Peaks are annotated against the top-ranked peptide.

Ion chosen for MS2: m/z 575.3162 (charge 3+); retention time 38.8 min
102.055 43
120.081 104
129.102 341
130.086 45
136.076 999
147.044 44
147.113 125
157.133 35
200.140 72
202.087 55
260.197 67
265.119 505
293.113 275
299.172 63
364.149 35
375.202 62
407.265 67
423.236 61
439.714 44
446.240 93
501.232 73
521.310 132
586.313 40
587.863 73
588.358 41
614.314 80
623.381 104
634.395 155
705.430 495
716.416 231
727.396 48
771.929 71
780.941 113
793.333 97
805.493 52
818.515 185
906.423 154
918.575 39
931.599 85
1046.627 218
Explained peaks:
136.076  imm Y
265.119  a2
705.430  y6
129.102  y1-H2O
293.113  b2
716.416  y13(2+)
1046.627  y9
818.515  y7
634.395  y5
906.423  b8
521.310  y4
147.113  y1
780.941  y14(2+)
120.081  imm F
623.381  y11(2+)
793.333  b7
446.240  ALNF internal
931.599  y8
587.863  y10(2+)
200.140  AK internal
771.929  y14-H2O(2+)
407.265  y3
260.197  y2
299.172  ALN internal
375.202  LNF internal
130.086  y1-NH3
102.055  imm E
364.149  b3
Top hit: YEADAKDLIALNFIK
Est. probability: 0.99
Molecular formula: C80H126N18O24 | Calculated monoisotopic mass: 1722.9192 Da | From protein: Alkyl hydroperoxide reductase/ Thiol specific antioxidant/ Mal allergen (Celly_1738, F0RBE0) | Protein positions: 157-171 | Organism: Cellulophaga lytica | Order not shown by the fragments: none

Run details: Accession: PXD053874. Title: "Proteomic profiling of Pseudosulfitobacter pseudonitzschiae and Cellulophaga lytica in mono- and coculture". The study's record names Cellulophaga lytica and Pseudosulfitobacter pseudonitzschiae. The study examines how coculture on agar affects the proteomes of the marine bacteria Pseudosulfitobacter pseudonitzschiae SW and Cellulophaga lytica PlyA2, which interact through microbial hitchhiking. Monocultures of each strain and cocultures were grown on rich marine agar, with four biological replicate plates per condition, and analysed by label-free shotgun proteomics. Sample conditions: material: cells from agar colonies; medium: RMAR agar (1.2% agar). enzyme=trypsin. Fragmentation: HCD; instrument: Orbitrap Exploris 480.